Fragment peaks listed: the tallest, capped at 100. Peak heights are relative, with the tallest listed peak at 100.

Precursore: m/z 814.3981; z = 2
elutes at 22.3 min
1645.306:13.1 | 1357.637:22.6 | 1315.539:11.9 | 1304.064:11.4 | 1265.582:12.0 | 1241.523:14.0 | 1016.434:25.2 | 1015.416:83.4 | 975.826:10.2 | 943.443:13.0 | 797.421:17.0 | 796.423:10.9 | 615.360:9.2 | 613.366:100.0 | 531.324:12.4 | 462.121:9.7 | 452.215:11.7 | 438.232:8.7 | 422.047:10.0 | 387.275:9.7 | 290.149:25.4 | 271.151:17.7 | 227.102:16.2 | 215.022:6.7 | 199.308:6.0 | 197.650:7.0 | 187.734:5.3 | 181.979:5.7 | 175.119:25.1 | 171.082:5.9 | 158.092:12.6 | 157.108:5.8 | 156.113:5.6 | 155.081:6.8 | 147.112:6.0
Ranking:
  GGRPSGMEQDPEVIR | high, 90%
Intensity explained: 39%; Cleavages seen: 4 of 14; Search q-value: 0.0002; Source protein: DNA damage-inducible protein 1 (MMYC01_205554, A0A175W132); Protein positions: 77-91; Taxon: Madurella mycetomatis; Order taken from the database: G1-R3, P4-D10, P11-E12, V13-I14
Explained peaks: 157.11 [y1-H2O], 158.09 [y1-NH3], 175.12 [y1], 227.10 [PE internal], 271.15 [b3], 387.28 [y3], 613.37 [y5], 1241.52 [b12], 1357.64 [y12]

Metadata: Taxonomy: Madurella mycetomatis. Conditions of this sample: strain: MM55; material: mycelia; treatment: iron limitation; time: 7 days; medium: iron-deplete yeast nitrogen base with glucose and glutamine, pH 6.5; extract: SDS lysate, FASP tryptic digest. The protease here was trypsin. Instrument: Q Exactive, HCD.